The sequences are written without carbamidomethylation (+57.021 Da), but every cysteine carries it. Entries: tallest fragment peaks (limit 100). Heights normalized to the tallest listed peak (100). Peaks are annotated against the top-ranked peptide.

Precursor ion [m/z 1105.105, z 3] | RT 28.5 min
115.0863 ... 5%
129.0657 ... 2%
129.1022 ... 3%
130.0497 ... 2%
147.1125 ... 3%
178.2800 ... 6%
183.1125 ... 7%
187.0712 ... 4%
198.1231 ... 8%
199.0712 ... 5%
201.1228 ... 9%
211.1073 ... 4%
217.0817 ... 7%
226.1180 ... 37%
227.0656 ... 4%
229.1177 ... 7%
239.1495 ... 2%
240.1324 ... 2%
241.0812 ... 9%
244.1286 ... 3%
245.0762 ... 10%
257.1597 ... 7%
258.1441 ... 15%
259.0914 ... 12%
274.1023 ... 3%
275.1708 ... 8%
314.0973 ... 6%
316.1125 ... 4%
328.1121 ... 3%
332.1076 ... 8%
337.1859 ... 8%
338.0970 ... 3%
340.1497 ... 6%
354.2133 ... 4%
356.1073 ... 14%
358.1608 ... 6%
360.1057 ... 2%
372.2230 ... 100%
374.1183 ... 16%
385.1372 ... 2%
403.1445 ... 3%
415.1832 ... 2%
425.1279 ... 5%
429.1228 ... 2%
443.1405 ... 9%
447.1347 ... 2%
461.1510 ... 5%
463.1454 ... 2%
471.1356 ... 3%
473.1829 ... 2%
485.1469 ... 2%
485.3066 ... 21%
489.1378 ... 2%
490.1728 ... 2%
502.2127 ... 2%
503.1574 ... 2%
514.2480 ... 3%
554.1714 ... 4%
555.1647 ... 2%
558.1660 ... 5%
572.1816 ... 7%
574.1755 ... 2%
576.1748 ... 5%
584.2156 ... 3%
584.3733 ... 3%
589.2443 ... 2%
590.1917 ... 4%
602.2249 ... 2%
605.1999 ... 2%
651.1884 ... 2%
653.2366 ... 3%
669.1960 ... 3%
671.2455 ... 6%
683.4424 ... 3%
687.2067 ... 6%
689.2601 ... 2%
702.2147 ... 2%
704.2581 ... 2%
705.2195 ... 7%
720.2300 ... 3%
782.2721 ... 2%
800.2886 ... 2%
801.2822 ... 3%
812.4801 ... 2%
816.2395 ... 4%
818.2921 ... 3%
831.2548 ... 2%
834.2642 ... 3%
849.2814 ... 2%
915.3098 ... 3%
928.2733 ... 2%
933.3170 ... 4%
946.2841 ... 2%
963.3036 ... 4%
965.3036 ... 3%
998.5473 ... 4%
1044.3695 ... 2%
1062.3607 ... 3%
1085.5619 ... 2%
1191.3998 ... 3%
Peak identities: y1 +K 147.1125; y2 +Q 275.1708; y3 +P 372.2230; y4 +I 485.3066; y5 +V 584.3733; y6 +V 683.4424; y7 +E 812.4801; y9 +GE 998.5473; b2 +EV 229.1177; b3 +E 358.1608; b5 +ED 602.2249; b6 +S 689.2601; b7 +E 818.2921; b8 +D 933.3170; b9 +E 1062.3607; b10 +E 1191.3998; y1-H2O 129.1022; y2-H2O 257.1597; y2-NH3 258.1441; y3-H2O 354.2133; b2-H2O 211.1073; b3-H2O 340.1497; b5-H2O 584.2156; b6-H2O 671.2455; b7-H2O 800.2886; b8-H2O 915.3098; b9-H2O 1044.3695; a2 201.1228; internal-SGE 274.1023; internal-EDS-H2O 314.0973; internal-GEE 316.1125; internal-EDS 332.1076; internal-EED-H2O 356.1073; internal-EED 374.1183; internal-SGEE 403.1445; internal-GEEV 415.1832; internal-DSED 447.1347; internal-EEDS 461.1510; internal-MSED 463.1454; internal-VEED 473.1829; internal-EDEE 503.1574
Possible peptides:
#1 EVEEDSEDEEMSEDEEDDSSGEEVVIPQK (99%)
Theoretical neutral mass: 3312.2995 Da | Intensity explained: 54% | Cleavages seen: 16 of 28 | Precursor neutral mass: 3312.293 Da

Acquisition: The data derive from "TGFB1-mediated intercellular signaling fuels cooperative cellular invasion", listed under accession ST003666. Organism(s): Homo sapiens. Conditioned media from leader and follower cultures; label-free LC-MS/MS proteomics on Orbitrap Fusion Lumos, searched against human UniProtKB/Swiss-Prot. Sample conditions: material: conditioned medium; strain: leader subpopulation. Digestion of the proteins employed trypsin. The fragmentation method was HCD, and the measurements were made on Thermo Orbitrap Fusion Lumos Tribrid.